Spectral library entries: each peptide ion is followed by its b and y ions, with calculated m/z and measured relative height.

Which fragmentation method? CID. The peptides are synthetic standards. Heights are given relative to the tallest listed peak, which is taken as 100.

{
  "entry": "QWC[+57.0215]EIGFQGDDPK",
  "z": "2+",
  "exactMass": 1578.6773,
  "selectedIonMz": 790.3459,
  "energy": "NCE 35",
  "ions": [[244.166, 20, "y2+"], [315.145, 3, "b2+"], [359.193, 5, "y3+"], [474.219, 2, "y4+"], [475.176, 2, "b3+"], [531.241, 19, "y5+"], [604.218, 3, "b4+"], [633.277, 8, "y11++"], [659.299, 16, "y6+"], [717.302, 11, "b5+"], [726.317, 3, "y12++"], [774.324, 3, "b6+"], [806.368, 14, "y7+"], [863.389, 100, "y8+"], [921.392, 3, "b7+"], [976.473, 20, "y9+"], [1049.451, 3, "b8+"], [1105.516, 15, "y10+"], [1106.472, 5, "b9+"], [1221.499, 4, "b10+"], [1265.547, 14, "y11+"], [1336.526, 31, "b11+"]]
}

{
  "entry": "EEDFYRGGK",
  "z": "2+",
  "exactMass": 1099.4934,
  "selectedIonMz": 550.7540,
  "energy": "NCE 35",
  "ions": [[204.134, 2, "y2+"], [259.092, 10, "b2+"], [261.156, 11, "y3+"], [290.664, 2, "y5++"], [364.198, 100, "y6++"], [374.119, 9, "b3+"], [417.257, 22, "y4+"], [420.680, 7, "b6++"], [421.711, 79, "y7++"], [449.190, 11, "b7++"], [486.233, 96, "y8++"], [521.188, 17, "b4+"], [580.320, 44, "y5+"], [684.251, 2, "b5+"], [727.389, 55, "y6+"], [840.352, 9, "b6+"], [842.416, 51, "y7+"], [897.374, 4, "b7+"], [954.395, 23, "b8+"], [971.458, 1, "y8+"]]
}

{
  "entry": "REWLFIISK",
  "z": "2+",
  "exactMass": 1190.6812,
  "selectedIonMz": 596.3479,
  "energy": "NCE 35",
  "ions": [[234.145, 34, "y2+"], [286.151, 2, "b2+"], [347.229, 21, "y3+"], [366.695, 3, "b5++"], [423.237, 5, "b6++"], [460.313, 10, "y4+"], [472.230, 2, "b3+"], [479.779, 3, "b7++"], [523.295, 8, "b8++"], [585.314, 14, "b4+"], [607.381, 5, "y5+"], [720.465, 2, "y6+"], [732.383, 48, "b5+"], [845.467, 92, "b6+"], [906.545, 4, "y7+"], [958.551, 100, "b7+"], [1035.587, 4, "y8+"], [1045.583, 29, "b8+"]]
}

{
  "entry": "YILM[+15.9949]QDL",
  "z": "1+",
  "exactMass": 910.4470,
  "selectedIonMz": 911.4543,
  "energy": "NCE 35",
  "ions": [[277.155, 3, "b2+"], [375.187, 11, "y3+"], [390.239, 9, "b3+"], [522.223, 33, "y4+"], [537.274, 37, "b4+"], [635.307, 47, "y5+"], [665.333, 32, "b5+"], [780.360, 100, "b6+"]]
}

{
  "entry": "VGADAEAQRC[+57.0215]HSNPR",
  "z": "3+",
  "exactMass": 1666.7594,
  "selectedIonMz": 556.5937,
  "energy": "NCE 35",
  "ions": [[228.134, 2, "b3+"], [272.172, 1, "y2+"], [343.161, 5, "b4+"], [386.215, 2, "y3+"], [414.198, 1, "b5+"], [463.722, 6, "y7++"], [473.247, 5, "y4+"], [527.752, 8, "y8++"], [529.738, 1, "b10++"], [543.241, 2, "b6+"], [563.270, 9, "y9++"], [598.267, 2, "b11++"], [610.306, 2, "y5+"], [627.791, 15, "y10++"], [663.310, 41, "y11++"], [720.823, 44, "y12++"], [747.331, 3, "b14++"], [756.342, 46, "y13++"], [770.336, 2, "y6+"], [784.853, 100, "y14++"]]
}

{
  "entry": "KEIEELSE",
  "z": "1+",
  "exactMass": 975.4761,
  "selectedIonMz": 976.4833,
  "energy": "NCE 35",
  "ions": [[371.229, 13, "b3+"], [500.271, 18, "b4+"], [606.262, 4, "y5+"], [629.314, 27, "b5+"], [719.346, 7, "y6+"], [742.398, 100, "b6+"], [829.430, 72, "b7+"], [848.388, 2, "y7+"]]
}

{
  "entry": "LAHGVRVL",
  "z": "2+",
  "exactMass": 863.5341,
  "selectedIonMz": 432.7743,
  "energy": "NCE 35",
  "ions": [[185.128, 2, "b2+"], [340.714, 92, "y6++"], [367.227, 22, "b7++"], [376.232, 49, "y7++"], [379.209, 5, "b4+"], [387.271, 8, "y3+"], [478.277, 4, "b5+"], [486.340, 12, "y4+"], [543.361, 100, "y5+"], [634.378, 2, "b6+"], [680.420, 15, "y6+"], [733.447, 1, "b7+"], [751.457, 2, "y7+"]]
}

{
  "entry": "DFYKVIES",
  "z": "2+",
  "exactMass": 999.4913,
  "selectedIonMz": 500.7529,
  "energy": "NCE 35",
  "ions": [[235.092, 70, "y2+"], [263.103, 46, "b2+"], [277.634, 2, "b4++"], [327.168, 1, "b5++"], [348.177, 6, "y3+"], [369.705, 5, "y6++"], [383.710, 2, "b6++"], [426.166, 16, "b3+"], [443.239, 4, "y7++"], [447.245, 16, "y4+"], [448.232, 54, "b7++"], [554.261, 7, "b4+"], [575.340, 19, "y5+"], [653.329, 9, "b5+"], [738.403, 100, "y6+"], [766.413, 51, "b6+"], [895.456, 56, "b7+"]]
}

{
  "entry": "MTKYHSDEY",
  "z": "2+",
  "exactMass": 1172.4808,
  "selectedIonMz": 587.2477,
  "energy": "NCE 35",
  "ions": [[182.081, 7, "y1+"], [233.095, 12, "b2+"], [311.124, 10, "y2+"], [361.190, 4, "b3+"], [374.676, 1, "b6++"], [426.151, 3, "y3+"], [432.189, 19, "b7++"], [471.204, 31, "y7++"], [496.711, 100, "b8++"], [513.183, 23, "y4+"], [521.727, 27, "y8++"], [524.254, 17, "b4+"], [650.242, 24, "y5+"], [661.313, 52, "b5+"], [748.345, 12, "b6+"], [813.305, 29, "y6+"], [863.372, 40, "b7+"], [941.400, 41, "y7+"], [992.414, 14, "b8+"], [1042.448, 24, "y8+"]]
}

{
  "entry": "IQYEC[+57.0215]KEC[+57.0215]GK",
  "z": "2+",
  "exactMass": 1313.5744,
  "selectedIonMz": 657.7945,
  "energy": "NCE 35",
  "ions": [[204.134, 2, "y2+"], [242.150, 24, "b2+"], [364.165, 13, "y3+"], [391.170, 2, "y6++"], [405.213, 8, "b3+"], [476.216, 2, "b7++"], [493.208, 9, "y4+"], [534.256, 5, "b4+"], [537.223, 41, "y8++"], [601.252, 22, "y9++"], [621.302, 7, "y5+"], [694.286, 2, "b5+"], [781.333, 27, "y6+"], [822.381, 3, "b6+"], [910.376, 25, "y7+"], [951.424, 10, "b7+"], [1073.439, 100, "y8+"], [1111.455, 5, "b8+"], [1168.476, 3, "b9+"]]
}

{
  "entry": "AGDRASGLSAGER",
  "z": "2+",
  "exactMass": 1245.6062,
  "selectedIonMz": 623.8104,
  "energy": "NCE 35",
  "ions": [[244.093, 2, "b3+"], [361.183, 3, "y3+"], [400.194, 10, "b4+"], [432.220, 5, "y4+"], [443.723, 1, "b10++"], [471.231, 3, "b5+"], [472.233, 2, "b11++"], [502.268, 100, "y10++"], [519.252, 11, "y5+"], [558.263, 4, "b6+"], [559.781, 5, "y11++"], [588.292, 1, "y12++"], [615.284, 71, "b7+"], [632.336, 4, "y6+"], [689.358, 13, "y7+"], [728.369, 11, "b8+"], [776.390, 19, "y8+"], [815.401, 5, "b9+"], [847.427, 28, "y9+"], [886.438, 10, "b10+"], [943.459, 7, "b11+"], [1072.502, 26, "b12+"]]
}

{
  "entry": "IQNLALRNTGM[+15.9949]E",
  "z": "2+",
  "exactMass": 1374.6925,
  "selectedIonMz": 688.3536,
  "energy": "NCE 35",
  "ions": [[242.150, 19, "b2+"], [295.096, 10, "y2+"], [352.117, 14, "y3+"], [356.193, 24, "b3+"], [453.165, 10, "y4+"], [454.219, 3, "y8++"], [469.277, 19, "b4+"], [510.761, 1, "y9++"], [512.799, 6, "b9++"], [540.314, 22, "b5+"], [541.309, 11, "b10++"], [567.208, 20, "y5+"], [567.782, 15, "y10++"], [614.827, 85, "b11++"], [631.812, 14, "y11++"], [653.398, 23, "b6+"], [723.309, 83, "y6+"], [809.499, 40, "b7+"], [836.393, 67, "y7+"], [907.430, 100, "y8+"], [923.542, 27, "b8+"], [1020.514, 21, "y9+"], [1024.590, 53, "b9+"], [1081.611, 22, "b10+"], [1134.557, 78, "y10+"]]
}

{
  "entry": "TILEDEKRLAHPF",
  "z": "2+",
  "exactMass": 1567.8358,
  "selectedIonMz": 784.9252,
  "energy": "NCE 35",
  "ions": [[263.139, 11, "y2+"], [328.223, 2, "b3+"], [400.198, 2, "y3+"], [415.219, 1, "b7++"], [457.266, 2, "b4+"], [499.283, 2, "y8++"], [556.796, 3, "y9++"], [572.293, 4, "b5+"], [584.319, 2, "y5+"], [585.330, 3, "b10++"], [621.317, 4, "y10++"], [653.859, 100, "b11++"], [677.859, 14, "y11++"], [702.386, 38, "b12++"], [734.401, 2, "y12++"], [740.420, 7, "y6+"], [868.515, 7, "y7+"], [985.531, 3, "b8+"], [997.558, 7, "y8+"], [1098.615, 3, "b9+"], [1112.585, 4, "y9+"], [1169.652, 14, "b10+"], [1241.627, 3, "y10+"], [1306.711, 31, "b11+"], [1354.711, 2, "y11+"]]
}

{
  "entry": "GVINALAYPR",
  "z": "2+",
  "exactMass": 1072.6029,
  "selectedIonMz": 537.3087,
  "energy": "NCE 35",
  "ions": [[175.119, 4, "y1+"], [270.181, 5, "b3+"], [272.172, 43, "y2+"], [310.182, 3, "y5++"], [384.224, 4, "b4+"], [402.722, 3, "y7++"], [435.235, 100, "y3+"], [455.261, 21, "b5+"], [459.264, 45, "y8++"], [506.272, 56, "y4+"], [508.798, 10, "y9++"], [568.345, 20, "b6+"], [619.356, 47, "y5+"], [639.382, 52, "b7+"], [690.393, 15, "y6+"], [802.446, 41, "b8+"], [804.436, 29, "y7+"], [899.499, 4, "b9+"], [917.520, 7, "y8+"]]
}